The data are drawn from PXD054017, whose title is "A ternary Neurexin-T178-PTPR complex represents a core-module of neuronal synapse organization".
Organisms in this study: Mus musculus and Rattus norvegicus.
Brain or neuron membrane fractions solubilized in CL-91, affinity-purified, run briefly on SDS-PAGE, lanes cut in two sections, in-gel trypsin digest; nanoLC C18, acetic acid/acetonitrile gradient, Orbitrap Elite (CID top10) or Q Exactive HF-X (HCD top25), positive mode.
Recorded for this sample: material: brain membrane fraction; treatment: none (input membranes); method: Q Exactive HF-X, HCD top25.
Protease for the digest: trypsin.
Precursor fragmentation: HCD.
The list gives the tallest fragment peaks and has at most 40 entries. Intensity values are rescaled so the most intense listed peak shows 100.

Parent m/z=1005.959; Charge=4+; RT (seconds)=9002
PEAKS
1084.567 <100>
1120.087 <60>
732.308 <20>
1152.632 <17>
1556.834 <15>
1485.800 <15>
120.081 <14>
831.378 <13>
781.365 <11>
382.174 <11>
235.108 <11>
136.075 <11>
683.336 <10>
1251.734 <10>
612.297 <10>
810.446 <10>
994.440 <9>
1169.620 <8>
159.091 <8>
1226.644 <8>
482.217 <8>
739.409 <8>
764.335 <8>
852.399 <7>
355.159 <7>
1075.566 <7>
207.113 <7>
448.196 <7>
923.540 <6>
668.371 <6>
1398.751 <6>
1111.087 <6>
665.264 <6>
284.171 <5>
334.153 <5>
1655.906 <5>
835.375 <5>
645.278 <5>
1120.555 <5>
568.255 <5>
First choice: YSVTQLIYSASMDQISAITSSAEYC[Carbamidomethyl]EQYVSYFC[Carbamidomethyl]R
Chance of being right: 60%
Neutral mass: 4019.807 Da
Peak annotations: {"imm. F": 120.081, "imm. Y": 136.075, "y3": 482.217, "y4": 645.278, "y5": 732.308, "y6": 831.378, "y7": 994.440}